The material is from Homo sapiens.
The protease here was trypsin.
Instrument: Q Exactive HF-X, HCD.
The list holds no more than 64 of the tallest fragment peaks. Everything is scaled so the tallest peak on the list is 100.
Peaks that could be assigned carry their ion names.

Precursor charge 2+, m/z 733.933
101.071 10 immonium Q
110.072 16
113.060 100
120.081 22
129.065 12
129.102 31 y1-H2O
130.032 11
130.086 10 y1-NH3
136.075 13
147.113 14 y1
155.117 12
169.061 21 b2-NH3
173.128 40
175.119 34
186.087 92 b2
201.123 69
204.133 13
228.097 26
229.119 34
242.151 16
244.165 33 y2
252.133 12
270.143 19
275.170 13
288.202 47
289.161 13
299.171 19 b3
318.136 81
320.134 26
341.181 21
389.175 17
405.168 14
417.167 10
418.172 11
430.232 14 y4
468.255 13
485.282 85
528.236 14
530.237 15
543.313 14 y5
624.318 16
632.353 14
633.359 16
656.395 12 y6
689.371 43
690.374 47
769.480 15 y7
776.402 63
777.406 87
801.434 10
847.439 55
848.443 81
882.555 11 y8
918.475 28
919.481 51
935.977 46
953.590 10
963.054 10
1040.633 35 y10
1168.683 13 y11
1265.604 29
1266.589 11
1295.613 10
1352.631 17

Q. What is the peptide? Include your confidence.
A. GQLQSALLILGEPK
Reliability: 0.99
Close rivals: none close

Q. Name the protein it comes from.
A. E3 ubiquitin-protein ligase E3D (UBE3D, Q7Z6J8), residues 16 to 29.

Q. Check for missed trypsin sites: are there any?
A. There are none.